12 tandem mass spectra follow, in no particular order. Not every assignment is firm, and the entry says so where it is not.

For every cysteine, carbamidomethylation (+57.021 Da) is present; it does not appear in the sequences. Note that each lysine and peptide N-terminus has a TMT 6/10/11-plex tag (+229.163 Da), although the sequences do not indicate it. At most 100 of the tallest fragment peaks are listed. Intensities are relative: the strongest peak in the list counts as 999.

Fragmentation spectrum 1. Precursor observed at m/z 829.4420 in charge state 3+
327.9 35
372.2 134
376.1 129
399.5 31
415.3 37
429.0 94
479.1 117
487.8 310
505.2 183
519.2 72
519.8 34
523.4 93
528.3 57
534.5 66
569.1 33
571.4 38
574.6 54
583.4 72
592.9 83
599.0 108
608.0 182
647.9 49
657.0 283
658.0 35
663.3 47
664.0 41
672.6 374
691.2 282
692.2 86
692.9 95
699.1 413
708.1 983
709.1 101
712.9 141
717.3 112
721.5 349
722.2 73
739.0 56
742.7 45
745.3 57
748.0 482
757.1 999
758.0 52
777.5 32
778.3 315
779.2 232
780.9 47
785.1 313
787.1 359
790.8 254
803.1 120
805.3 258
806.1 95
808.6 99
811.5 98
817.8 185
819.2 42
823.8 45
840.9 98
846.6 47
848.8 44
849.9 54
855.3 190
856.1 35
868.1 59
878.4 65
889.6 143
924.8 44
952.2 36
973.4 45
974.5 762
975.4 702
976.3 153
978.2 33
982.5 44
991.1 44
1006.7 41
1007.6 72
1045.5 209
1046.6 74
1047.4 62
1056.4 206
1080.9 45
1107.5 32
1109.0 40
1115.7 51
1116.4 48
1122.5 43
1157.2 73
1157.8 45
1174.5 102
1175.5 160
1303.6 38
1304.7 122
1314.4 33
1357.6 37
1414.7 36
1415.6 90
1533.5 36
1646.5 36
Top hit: KSS[+79.9663]LTQEEAPVSWEK [60%]; alternatively KS[+79.9663]SLTQEEAPVSWEK [35%]
Peak labels (first sequence): 372.2 [b3-H3PO4++], 376.1 [y1], 429.0 [b4-H3PO4++], 487.8 [y6++], 505.2 [y2], 523.4 [y7++], 528.3 [b5++], 608.0 [b7-H3PO4++], 657.0 [b7++], 672.6 [b8-H3PO4++], 691.2 [y3], 692.2 [y3 13C], 708.1 [b9-H3PO4++], 721.5 [b8++], 748.0 [b9-H2O++], 757.1 [b9++], 778.3 [y4], 805.3 [b10++], 849.9 [b12-H3PO4++], 855.3 [b11++], 889.6 [b12-H2O++], 974.5 [y6], 1045.5 [y7], 1046.6 [y7 13C], 1056.4 [b14++], 1174.5 [y8], 1303.6 [y9], 1414.7 [b9-H3PO4]

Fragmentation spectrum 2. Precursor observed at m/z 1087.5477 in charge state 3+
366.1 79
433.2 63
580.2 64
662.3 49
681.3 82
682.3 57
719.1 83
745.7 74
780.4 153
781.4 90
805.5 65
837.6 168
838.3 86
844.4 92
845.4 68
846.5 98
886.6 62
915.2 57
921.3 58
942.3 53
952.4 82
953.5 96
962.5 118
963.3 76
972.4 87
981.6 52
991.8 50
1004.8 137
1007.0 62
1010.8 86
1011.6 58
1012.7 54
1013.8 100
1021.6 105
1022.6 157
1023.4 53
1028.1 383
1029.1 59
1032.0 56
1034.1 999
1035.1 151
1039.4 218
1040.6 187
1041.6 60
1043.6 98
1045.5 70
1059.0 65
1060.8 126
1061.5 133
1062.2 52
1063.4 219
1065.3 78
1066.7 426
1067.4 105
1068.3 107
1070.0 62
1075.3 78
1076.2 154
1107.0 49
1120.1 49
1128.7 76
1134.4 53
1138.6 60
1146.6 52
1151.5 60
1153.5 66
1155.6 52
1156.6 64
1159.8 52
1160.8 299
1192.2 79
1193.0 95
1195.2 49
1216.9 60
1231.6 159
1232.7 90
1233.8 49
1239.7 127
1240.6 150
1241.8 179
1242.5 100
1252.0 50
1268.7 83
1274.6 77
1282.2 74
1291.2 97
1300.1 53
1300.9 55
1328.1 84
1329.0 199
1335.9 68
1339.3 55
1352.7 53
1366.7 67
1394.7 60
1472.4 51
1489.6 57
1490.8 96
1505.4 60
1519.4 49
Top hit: RFES[+79.9663]IPDM[+15.9949]LELDHLTVSGDVTFGK [99%]
Mods: phosphorylation on S4 and oxidation on M8
Calculated monoisotopic mass: 3259.6242 Da
Mass error: -0.9 ppm
Share of listed intensity explained: 20%
Peak labels: 366.1 [b4-H3PO4++], 433.2 [y2], 580.2 [y3], 662.3 [b3], 681.3 [y4], 780.4 [y5], 781.4 [y5 13C], 837.6 [b12-H3PO4++], 844.4 [b5-H3PO4], 886.6 [b12++], 942.3 [b5], 952.4 [y7], 962.5 [b14-H3PO4++ or b23+++], 1021.6 [y8-H2O or b6-H2O], 1022.6 [b6-NH3 or y8-NH3], 1039.4 [y8 or b6], 1138.6 [y9], 1192.2 [b19-H3PO4++], 1239.7 [y10], 1300.1 [y21++], 1352.7 [y11], 1489.6 [y12]

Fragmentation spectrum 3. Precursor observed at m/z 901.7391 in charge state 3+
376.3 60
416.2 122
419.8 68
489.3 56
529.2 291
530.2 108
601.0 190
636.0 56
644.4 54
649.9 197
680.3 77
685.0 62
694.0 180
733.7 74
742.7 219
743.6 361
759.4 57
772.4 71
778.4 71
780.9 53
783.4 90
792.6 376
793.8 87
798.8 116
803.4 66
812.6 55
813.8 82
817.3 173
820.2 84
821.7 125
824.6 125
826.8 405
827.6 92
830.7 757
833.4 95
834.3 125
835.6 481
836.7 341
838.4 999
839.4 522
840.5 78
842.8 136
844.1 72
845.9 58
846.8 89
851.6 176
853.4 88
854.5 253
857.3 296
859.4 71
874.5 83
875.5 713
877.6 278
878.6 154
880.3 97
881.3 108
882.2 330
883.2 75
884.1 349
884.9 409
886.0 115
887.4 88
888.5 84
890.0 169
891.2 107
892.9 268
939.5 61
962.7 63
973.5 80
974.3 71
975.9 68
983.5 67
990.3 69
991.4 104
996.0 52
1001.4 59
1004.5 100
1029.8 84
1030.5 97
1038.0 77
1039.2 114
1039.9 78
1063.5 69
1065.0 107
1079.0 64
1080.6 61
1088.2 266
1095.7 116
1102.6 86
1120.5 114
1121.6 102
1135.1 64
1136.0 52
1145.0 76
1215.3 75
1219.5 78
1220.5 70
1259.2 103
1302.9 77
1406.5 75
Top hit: S[+79.9663]FSTGSDLGHWVTT[+79.9663]PPDIPGSR [35%]; alternatively SFS[+79.9663]TGSDLGHWVTT[+79.9663]PPDIPGSR [35%]; alternatively SFST[+79.9663]GSDLGHWVTT[+79.9663]PPDIPGSR [15%]; alternatively SFSTGS[+79.9663]DLGHWVTT[+79.9663]PPDIPGSR [5%]
Peak labels (first sequence): 416.2 [y4], 419.8 [y8++], 529.2 [y5], 530.2 [y5 13C], 601.0 [b10-H3PO4++], 644.4 [y6], 649.9 [b10++], 694.0 [b11-H3PO4++], 742.7 [b11++], 743.6 [b12-H3PO4++], 778.4 [b6-H3PO4], 783.4 [b12-H2O++], 792.6 [b12++], 838.4 [y8], 839.4 [y8 13C], 842.8 [b13++], 857.3 [y15++], 884.9 [b14-H3PO4++], 991.4 [b7], 1001.4 [y9-H2O], 1030.5 [b16++], 1039.2 [b17-H3PO4++], 1063.5 [b9-H3PO4], 1080.6 [y20++], 1088.2 [b17++], 1095.7 [b18-H3PO4++], 1102.6 [y10-H2O], 1120.5 [y10], 1121.6 [y10 13C], 1219.5 [y11], 1220.5 [y11 13C]

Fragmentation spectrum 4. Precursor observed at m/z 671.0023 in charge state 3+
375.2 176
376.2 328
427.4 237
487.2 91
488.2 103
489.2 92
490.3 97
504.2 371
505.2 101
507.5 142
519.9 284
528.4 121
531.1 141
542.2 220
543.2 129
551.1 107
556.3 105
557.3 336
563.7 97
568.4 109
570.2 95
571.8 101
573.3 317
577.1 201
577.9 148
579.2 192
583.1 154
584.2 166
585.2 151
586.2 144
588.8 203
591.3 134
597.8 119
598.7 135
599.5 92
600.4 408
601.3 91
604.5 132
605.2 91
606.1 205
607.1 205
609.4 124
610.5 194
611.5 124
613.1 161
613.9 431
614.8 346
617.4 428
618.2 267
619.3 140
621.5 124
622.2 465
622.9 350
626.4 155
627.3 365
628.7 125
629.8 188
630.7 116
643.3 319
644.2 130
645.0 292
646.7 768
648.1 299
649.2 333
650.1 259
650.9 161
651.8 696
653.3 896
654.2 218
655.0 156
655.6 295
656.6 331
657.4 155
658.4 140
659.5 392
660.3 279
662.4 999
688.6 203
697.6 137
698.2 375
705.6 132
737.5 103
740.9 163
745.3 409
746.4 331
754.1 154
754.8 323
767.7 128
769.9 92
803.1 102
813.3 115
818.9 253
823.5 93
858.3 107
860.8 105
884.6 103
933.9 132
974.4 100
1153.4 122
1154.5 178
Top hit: S[+79.9663]PQESLSDLGAIESLR [85%]; alternatively SPQES[+79.9663]LSDLGAIESLR [10%]
Mods: phosphorylation on S1
Calculated monoisotopic mass: 2009.9874 Da
Mass error: -1.1 ppm
Share of listed intensity explained: 24%
Peak labels (first sequence): 375.2 [y3], 487.2 [y9++ or y4-NH3], 504.2 [y4], 505.2 [y4 13C], 528.4 [b8-H3PO4++], 617.4 [y5], 622.2 [b3], 653.3 [b4-H3PO4 or b10-H2O++], 662.4 [b10++], 698.2 [b11++], 745.3 [y7], 754.8 [b12++], 769.9 [b13-H3PO4++], 818.9 [b13++], 1153.4 [b8]

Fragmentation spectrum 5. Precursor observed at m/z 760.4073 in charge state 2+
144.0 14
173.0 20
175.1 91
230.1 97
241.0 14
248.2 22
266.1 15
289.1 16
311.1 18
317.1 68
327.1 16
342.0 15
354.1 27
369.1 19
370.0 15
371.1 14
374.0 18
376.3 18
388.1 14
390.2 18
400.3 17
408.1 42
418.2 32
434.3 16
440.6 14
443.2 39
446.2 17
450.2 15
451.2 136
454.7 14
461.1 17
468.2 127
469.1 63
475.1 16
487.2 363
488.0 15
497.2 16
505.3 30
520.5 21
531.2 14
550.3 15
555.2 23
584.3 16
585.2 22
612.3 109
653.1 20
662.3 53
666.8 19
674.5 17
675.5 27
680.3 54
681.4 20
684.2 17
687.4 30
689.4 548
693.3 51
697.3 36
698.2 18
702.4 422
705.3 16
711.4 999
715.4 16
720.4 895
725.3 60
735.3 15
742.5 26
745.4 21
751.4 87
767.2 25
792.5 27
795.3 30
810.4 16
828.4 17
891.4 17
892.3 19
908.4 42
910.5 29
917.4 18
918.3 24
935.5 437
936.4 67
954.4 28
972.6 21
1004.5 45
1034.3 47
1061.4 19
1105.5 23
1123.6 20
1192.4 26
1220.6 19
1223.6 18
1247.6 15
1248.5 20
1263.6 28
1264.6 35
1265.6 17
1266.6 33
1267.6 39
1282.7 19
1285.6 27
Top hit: STS[+79.9663]PIIGSPPVR [99%]
Mods: phosphorylation on S3
Calculated monoisotopic mass: 1518.8010 Da
Mass error: -0.6 ppm
Share of listed intensity explained: 45%
Peak labels: 175.1 [y1], 317.1 [b1], 418.2 [b2], 451.2 [y4-NH3], 468.2 [y4], 487.2 [b3-H3PO4], 488.0 [b3-H3PO4 13C], 555.2 [y5], 584.3 [b4-H3PO4], 585.2 [b3], 612.3 [y6], 697.3 [b5-H3PO4], 698.2 [b5-H3PO4 13C], 711.4 [prec-H3PO4++], 725.3 [y7], 751.4 [prec-H2O++], 767.2 [a5], 795.3 [b5], 908.4 [b6], 935.5 [y9], 936.4 [y9 13C], 954.4 [b8-H3PO4], 1004.5 [y10-H3PO4], 1105.5 [y11-H3PO4], 1247.6 [b11-H3PO4]

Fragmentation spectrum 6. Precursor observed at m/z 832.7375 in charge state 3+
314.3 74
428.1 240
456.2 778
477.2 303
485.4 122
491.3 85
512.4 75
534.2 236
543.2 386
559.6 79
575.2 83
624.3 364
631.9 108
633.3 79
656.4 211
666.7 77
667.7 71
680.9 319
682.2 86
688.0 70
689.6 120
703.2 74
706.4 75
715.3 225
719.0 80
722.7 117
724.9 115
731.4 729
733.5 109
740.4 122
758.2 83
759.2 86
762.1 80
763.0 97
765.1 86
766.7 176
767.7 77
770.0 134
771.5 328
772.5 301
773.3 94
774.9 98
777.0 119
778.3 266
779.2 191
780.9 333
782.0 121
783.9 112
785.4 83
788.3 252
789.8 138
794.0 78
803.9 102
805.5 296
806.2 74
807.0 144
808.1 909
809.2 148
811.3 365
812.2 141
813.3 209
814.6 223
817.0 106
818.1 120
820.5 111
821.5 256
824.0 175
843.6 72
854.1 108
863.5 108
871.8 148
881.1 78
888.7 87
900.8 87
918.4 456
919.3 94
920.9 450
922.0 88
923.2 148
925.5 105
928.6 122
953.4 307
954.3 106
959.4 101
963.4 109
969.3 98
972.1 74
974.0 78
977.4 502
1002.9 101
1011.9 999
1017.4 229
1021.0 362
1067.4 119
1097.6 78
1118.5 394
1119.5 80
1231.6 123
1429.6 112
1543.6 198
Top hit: RGS[+79.9663]DIDNPTLTVM[+15.9949]DISPPSR [99%]
Mods: phosphorylation on S3 and oxidation on M13
Calculated monoisotopic mass: 2495.1930 Da
Mass error: -0.9 ppm
Share of listed intensity explained: 53%
Peak labels: 314.3 [b4-H3PO4++], 428.1 [b6-H3PO4++], 456.2 [y4], 477.2 [b6++], 485.4 [b7-H3PO4++], 534.2 [b7++ or b8-H3PO4++], 543.2 [y5], 559.6 [y10++], 633.3 [b9++], 656.4 [y6], 666.7 [y12++], 680.9 [b10-H2O++], 706.4 [y13-H2O++], 715.3 [y13++], 731.4 [b11-H2O++], 740.4 [b5-H3PO4 or b11++], 771.5 [y7], 780.9 [b12-H2O++], 789.8 [b12++], 814.6 [b13-H3PO4++], 863.5 [b13++], 918.4 [y8], 919.3 [y8 13C], 920.9 [b14++], 928.6 [b15-H3PO4++], 953.4 [b6], 954.3 [b6 13C], 972.1 [b16-H3PO4++], 977.4 [b15++], 1011.9 [b16-H2O++], 1017.4 [y9], 1021.0 [b16++], 1067.4 [b7], 1118.5 [y10], 1119.5 [y10 13C], 1231.6 [y11], 1429.6 [y13], 1543.6 [y14]

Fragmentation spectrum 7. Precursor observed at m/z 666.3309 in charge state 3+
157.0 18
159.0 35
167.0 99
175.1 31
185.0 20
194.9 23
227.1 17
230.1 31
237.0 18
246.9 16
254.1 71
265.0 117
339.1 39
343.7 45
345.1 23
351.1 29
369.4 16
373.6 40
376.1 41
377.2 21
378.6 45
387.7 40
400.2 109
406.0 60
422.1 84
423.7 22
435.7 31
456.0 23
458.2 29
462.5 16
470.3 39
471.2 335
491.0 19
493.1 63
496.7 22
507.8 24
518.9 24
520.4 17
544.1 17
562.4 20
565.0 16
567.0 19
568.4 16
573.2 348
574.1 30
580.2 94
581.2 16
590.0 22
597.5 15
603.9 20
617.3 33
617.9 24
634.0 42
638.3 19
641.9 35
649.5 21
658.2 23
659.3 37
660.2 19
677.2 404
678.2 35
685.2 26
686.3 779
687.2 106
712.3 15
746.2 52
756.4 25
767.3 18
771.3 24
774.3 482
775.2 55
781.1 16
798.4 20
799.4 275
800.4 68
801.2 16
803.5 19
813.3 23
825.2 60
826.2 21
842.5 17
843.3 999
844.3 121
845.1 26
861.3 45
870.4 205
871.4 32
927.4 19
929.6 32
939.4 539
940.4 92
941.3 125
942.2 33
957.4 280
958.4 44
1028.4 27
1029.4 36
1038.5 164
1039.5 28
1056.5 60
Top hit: DLDLLASVPS[+79.9663]PSSSGSR [99%]
Mods: phosphorylation on S10
Calculated monoisotopic mass: 1995.9717 Da
Mass error: -0.4 ppm
Share of listed intensity explained: 69%
Peak labels: 175.1 [y1], 345.1 [b1], 373.6 [y8-H3PO4++], 400.2 [b5++], 406.0 [y4], 422.1 [y9-H3PO4++], 458.2 [b2], 471.2 [y9++], 493.1 [y5], 573.2 [b3], 574.1 [b3 13C], 580.2 [y6], 581.2 [y6 13C], 677.2 [y7], 678.2 [y7 13C], 686.3 [b4], 687.2 [b4 13C], 746.2 [y8-H3PO4], 799.4 [b5], 800.4 [b5 13C], 843.3 [y9-H3PO4], 870.4 [b6], 871.4 [b6 13C], 939.4 [b7-H2O], 940.4 [b7-H2O 13C], 941.3 [y9], 942.2 [y9 13C], 957.4 [b7], 958.4 [b7 13C], 1029.4 [y11-H3PO4], 1038.5 [b8-H2O], 1039.5 [b8-H2O 13C], 1056.5 [b8]

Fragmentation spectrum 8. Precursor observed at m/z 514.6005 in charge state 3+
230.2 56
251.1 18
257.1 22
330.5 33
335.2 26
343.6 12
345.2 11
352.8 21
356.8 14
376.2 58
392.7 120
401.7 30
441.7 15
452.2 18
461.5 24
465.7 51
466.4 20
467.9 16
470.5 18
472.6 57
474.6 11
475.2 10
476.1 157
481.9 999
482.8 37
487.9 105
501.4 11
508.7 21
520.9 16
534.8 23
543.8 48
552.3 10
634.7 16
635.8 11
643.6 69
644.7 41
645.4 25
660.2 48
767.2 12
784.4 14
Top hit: DRVS[+79.9663]DFHK [99%]
Mods: phosphorylation on S4
Calculated monoisotopic mass: 1540.7805 Da
Mass error: -0.5 ppm
Share of listed intensity explained: 56%
Peak labels: 335.2 [b4-H3PO4++], 376.2 [y1], 392.7 [b5-H3PO4++], 466.4 [b6-H3PO4++], 481.9 [prec-H3PO4+++], 534.8 [b7-H3PO4++], 660.2 [y3], 784.4 [b5-H3PO4]

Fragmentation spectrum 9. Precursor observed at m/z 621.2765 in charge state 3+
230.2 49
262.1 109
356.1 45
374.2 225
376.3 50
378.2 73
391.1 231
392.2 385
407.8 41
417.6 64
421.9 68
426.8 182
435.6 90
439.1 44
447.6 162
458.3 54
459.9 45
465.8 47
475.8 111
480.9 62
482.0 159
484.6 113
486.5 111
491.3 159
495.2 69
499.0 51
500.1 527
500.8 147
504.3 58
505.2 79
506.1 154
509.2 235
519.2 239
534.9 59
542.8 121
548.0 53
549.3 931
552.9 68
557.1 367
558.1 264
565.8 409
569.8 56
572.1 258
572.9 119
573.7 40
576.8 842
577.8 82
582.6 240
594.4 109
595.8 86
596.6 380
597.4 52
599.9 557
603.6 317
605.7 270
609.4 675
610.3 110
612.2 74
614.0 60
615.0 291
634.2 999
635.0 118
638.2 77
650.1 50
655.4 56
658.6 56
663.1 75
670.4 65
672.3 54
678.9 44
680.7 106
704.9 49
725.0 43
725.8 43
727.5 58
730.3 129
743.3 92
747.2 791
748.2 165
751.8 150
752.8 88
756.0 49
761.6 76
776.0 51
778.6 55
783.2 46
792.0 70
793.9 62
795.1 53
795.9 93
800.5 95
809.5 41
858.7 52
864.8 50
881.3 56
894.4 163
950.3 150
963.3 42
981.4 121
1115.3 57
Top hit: GSES[+79.9663]PNSFLDQESR [80%]; alternatively GS[+79.9663]ESPNSFLDQESR [15%]
Peak labels (first sequence): 262.1 [y2], 374.2 [b2], 391.1 [y3], 435.6 [b7-H3PO4++], 447.6 [y7++], 475.8 [b7-H2O++], 484.6 [b7++], 491.3 [y8++], 509.2 [b8-H3PO4++], 519.2 [y4], 549.3 [b8-H2O++], 565.8 [b9-H3PO4++], 596.6 [y10++], 605.7 [b9-H2O++], 615.0 [b9++], 634.2 [y5], 635.0 [y5 13C], 680.7 [y11++], 747.2 [y6], 748.2 [y6 13C], 751.8 [b12-H3PO4++], 783.2 [b6-H3PO4], 881.3 [b6], 894.4 [y7], 981.4 [y8], 1115.3 [b8]

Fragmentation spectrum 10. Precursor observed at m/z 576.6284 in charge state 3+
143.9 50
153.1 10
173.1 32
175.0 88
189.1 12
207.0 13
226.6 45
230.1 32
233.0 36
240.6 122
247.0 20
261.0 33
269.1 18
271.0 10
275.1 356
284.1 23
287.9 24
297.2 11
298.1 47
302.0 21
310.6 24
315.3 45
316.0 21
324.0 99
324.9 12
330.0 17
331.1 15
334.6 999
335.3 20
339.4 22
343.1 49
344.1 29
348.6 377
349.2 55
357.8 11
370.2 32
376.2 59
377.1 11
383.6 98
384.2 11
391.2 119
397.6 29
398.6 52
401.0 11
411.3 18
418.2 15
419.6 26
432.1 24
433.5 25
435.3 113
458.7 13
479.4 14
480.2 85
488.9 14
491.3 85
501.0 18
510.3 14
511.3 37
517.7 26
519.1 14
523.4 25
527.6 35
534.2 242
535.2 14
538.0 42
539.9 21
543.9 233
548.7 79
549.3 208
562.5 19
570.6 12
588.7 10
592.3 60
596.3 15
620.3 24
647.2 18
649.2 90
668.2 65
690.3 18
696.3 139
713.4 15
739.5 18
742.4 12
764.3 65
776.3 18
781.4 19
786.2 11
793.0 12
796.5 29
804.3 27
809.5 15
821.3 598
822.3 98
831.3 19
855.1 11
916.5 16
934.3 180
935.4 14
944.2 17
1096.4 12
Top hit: LHS[+79.9663]FLGDDVFLR [99%]
Mods: phosphorylation on S3
Calculated monoisotopic mass: 1726.8647 Da
Mass error: -0.7 ppm
Share of listed intensity explained: 54%
Peak labels: 175.0 [y1], 240.6 [b2++], 275.1 [b3-H3PO4++], 324.0 [b3++], 343.1 [b1], 348.6 [b4-H3PO4++], 397.6 [b4++], 433.5 [b6-H3PO4++], 435.3 [y3], 480.2 [b2], 491.3 [b7-H3PO4++], 534.2 [y4], 535.2 [y4 13C], 543.9 [prec-H3PO4+++], 548.7 [b8-H3PO4++], 549.3 [b3-H3PO4], 649.2 [y5], 696.3 [b4-H3PO4], 764.3 [y6], 804.3 [y7-NH3], 821.3 [y7], 822.3 [y7 13C], 934.3 [y8], 935.4 [y8 13C]

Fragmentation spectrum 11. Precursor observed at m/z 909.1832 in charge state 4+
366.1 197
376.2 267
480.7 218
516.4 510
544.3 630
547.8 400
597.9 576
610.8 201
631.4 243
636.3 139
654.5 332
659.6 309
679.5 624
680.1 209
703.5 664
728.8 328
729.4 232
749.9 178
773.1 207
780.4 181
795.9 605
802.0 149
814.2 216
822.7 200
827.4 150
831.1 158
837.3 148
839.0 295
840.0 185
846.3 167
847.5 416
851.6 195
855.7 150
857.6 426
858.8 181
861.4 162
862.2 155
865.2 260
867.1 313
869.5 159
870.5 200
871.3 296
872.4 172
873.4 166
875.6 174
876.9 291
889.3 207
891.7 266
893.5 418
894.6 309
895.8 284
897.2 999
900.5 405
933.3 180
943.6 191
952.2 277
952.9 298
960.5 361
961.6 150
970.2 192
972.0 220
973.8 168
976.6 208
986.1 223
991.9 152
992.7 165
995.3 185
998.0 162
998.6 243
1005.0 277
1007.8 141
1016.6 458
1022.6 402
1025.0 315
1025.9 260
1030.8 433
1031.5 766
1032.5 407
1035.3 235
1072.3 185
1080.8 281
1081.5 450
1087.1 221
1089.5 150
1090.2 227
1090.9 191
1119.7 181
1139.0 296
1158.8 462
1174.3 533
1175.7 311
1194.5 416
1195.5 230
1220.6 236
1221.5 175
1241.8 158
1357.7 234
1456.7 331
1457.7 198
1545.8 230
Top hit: ELDLFLAYYVQEQDSGQSGS[+79.9663]PSHNDPAK [95%]
Mods: phosphorylation on S20
Calculated monoisotopic mass: 3632.7078 Da
Mass error: -1.1 ppm
Share of listed intensity explained: 32%
Peak labels: 376.2 [y1], 544.3 [y3], 547.8 [y8++], 631.4 [y9++], 654.5 [y11-H3PO4++], 795.9 [y13++], 847.5 [b5], 897.2 [y15++ or y23-H3PO4+++], 960.5 [b6], 961.6 [b6 13C], 976.6 [y17-H3PO4++], 1022.6 [b15++], 1031.5 [b7], 1032.5 [b7 13C], 1089.5 [y18++], 1139.0 [y19++], 1158.8 [b18++], 1194.5 [b8], 1195.5 [b8 13C], 1220.6 [y10-H3PO4 or y20++], 1357.7 [b9], 1456.7 [b10], 1457.7 [b10 13C], 1545.8 [b25++]

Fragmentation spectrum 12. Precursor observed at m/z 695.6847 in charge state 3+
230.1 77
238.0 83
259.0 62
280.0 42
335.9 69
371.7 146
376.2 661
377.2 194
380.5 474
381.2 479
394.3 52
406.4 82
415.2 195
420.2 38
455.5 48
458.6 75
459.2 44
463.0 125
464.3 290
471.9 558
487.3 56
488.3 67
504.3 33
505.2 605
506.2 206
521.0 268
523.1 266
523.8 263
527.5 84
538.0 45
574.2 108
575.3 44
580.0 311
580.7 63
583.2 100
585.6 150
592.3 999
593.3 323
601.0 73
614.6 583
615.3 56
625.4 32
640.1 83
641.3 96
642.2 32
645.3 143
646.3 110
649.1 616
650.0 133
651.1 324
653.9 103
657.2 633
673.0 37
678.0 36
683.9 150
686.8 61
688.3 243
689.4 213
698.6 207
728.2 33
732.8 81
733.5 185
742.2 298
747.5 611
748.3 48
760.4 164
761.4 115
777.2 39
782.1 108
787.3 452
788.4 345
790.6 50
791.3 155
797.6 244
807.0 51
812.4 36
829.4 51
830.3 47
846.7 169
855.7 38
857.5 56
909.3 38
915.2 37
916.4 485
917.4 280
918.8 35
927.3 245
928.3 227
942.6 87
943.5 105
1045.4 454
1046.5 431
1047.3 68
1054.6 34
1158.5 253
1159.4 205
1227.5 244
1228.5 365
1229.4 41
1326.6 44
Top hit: EESLVEELS[+79.9663]PASEK [99%]
Mods: phosphorylation on S9
Calculated monoisotopic mass: 2084.0332 Da
Mass error: -0.4 ppm
Share of listed intensity explained: 51%
Peak labels: 376.2 [y1], 377.2 [y1 13C], 380.5 [y5++], 415.2 [y6-H3PO4++], 464.3 [y6++], 471.9 [y7-H3PO4++], 487.3 [y2-H2O], 505.2 [y2], 506.2 [y2 13C], 521.0 [y7++], 523.1 [b7++], 574.2 [y3-H2O], 580.0 [b8++], 585.6 [y8++], 592.3 [y3], 593.3 [y3 13C], 601.0 [y9-H3PO4++], 645.3 [y4-H2O], 688.3 [b4], 747.5 [b11++], 760.4 [y5], 787.3 [b5], 829.4 [y6-H3PO4], 909.3 [y6-H2O], 916.4 [b6], 917.4 [b6 13C], 927.3 [y6], 1045.4 [b7], 1158.5 [b8], 1159.4 [b8 13C], 1227.5 [b9-H3PO4]

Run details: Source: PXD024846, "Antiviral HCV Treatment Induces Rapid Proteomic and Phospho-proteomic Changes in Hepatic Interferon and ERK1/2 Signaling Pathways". The sample comes from Homo sapiens. Recorded on Orbitrap Fusion. Fragment m/z values are accurate only to about 0.5.